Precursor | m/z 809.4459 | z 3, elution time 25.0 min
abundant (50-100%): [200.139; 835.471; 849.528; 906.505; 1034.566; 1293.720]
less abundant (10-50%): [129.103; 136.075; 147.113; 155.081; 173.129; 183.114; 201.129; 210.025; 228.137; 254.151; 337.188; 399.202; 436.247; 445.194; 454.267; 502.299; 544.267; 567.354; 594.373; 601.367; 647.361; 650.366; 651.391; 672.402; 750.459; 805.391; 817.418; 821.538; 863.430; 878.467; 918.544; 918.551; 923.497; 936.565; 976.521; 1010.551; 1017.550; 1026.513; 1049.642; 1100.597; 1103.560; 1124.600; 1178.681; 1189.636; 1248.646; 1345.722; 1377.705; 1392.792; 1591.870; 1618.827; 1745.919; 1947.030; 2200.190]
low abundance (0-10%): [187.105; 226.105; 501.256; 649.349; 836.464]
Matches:
1. RPALGVGVVSLEDVQAYAVNQLK, 0.90
Chemical formula: C108H180N30O33 | Monoisotopic mass: 2425.3329 Da | Mass error: -7.0 ppm | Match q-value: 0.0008 | Neutral mass: 2425.316 Da
Fragment annotation:
835.471 y7+
1293.720 b13+
906.505 y8+
1034.566 y9+
849.528 b9+
672.402 y6+
936.565 b10+
750.459 b8+
502.299 y4+
601.367 y5+
1017.550 y9-NH3+
651.391 b7+
1392.792 b14+
1248.646 y11+
594.373 b6+
136.075 imm. Y
1591.870 b16+
1049.642 b11+
1377.705 y12+
647.361 b13++
445.194 int(SLED)
918.551 b10-H2O+
129.103 y1-H2O+
147.113 y1+
821.538 a9+
1178.681 b12+

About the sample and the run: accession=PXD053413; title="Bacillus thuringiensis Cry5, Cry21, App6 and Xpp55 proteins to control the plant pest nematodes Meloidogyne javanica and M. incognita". The sample derives from Bacillus thuringiensis. The study tested the toxicity of Bacillus thuringiensis crystal proteins (Cry5, Cry21, App6, Xpp55) against the root-knot nematodes Meloidogyne javanica and M. incognita, in vitro and in planta with wild Bt strains. A single proteomic run was acquired, probably to identify the crystal proteins of a Bt strain. The proteins were cleaved with trypsin. For these measurements the instrument was TripleTOF 6600.